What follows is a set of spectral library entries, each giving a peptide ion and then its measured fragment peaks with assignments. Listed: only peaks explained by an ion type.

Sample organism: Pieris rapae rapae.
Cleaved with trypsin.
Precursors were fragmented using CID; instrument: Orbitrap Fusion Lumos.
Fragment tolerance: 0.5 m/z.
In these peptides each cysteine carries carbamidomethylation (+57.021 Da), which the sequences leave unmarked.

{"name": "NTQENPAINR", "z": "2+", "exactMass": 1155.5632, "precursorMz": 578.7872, "mz": [289.08, 471.26, 569.97, 738.24, 813.34, 851.28, 868.31, 941.36, 942.37], "RelativeIntensity": [12, 11, 100, 3, 10, 4, 3, 12, 3], "label": ["y2", "y8^2+", "precursor-18^2+", "b7-17", "y7", "b8-17", "b8", "y8", "y8 isotope"]}
Probability: 0.99

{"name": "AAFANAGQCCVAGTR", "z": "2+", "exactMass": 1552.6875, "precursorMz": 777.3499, "mz": [333.09, 361.16, 404.22, 458.08, 529.15, 632.82, 706.37, 741.90, 767.99, 823.23, 951.25, 1008.34, 1009.30, 1079.33, 1193.48, 1221.39, 1222.37], "RelativeIntensity": [52, 21, 46, 21, 31, 43, 26, 100, 70, 37, 20, 72, 43, 26, 46, 31, 25], "label": ["y3", "b4", "y4", "b5-17", "b6-17", "y12^2+", "y13^2+", "y14^2+", "precursor-18^2+", "y7", "y8", "y9", "y9 isotope", "y10", "y11", "b12", "b12 isotope"]}
Probability: 0.99

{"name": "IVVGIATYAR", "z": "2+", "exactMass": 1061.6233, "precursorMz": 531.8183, "mz": [185.12, 213.15, 409.10, 425.94, 482.31, 510.26, 522.47, 553.22, 581.17, 751.29, 752.22, 850.37, 851.37], "RelativeIntensity": [21, 21, 14, 43, 34, 42, 100, 26, 45, 27, 15, 72, 22], "label": ["a2", "b2", "y3", "y8^2+", "b5", "y4", "precursor-18^2+", "b6", "y5", "y7", "y7 isotope", "y8", "y8 isotope"]}
Probability: 0.98

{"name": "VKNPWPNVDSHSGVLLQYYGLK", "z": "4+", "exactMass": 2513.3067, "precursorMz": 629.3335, "mz": [317.19, 480.26, 577.53, 582.29, 643.34, 759.45, 771.25, 772.23, 790.53, 816.40, 872.29, 884.45, 936.66, 945.58], "RelativeIntensity": [12, 16, 14, 65, 36, 58, 62, 27, 17, 100, 34, 14, 25, 50], "label": ["y3", "y4", "y10^2+", "b16^3+", "y5", "b14^2+", "y6", "y6 isotope", "y14^2+", "b15^2+", "b16^2+", "y7", "b17^2+ or y17-18^2+", "y17^2+"]}
Probability: 0.99

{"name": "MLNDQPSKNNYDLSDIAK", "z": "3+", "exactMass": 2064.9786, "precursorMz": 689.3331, "mz": [244.99, 331.09, 359.06, 456.01, 474.21, 533.16, 571.66, 602.14, 653.19, 710.99, 732.96, 761.22, 762.19, 796.66, 854.52, 911.92, 924.36, 925.52, 967.99, 1038.48], "RelativeIntensity": [11, 11, 11, 10, 23, 19, 18, 16, 58, 11, 87, 73, 27, 10, 19, 100, 23, 9, 13, 12], "label": ["b2", "y3", "b3", "b4-18", "b4", "y5", "b10^2+", "b5", "b11^2+", "b12^2+", "y13^2+", "y7", "y7 isotope", "y14^2+", "y15^2+", "y16^2+", "y8", "y8 isotope", "y17^2+", "y9"]}
Probability: 0.99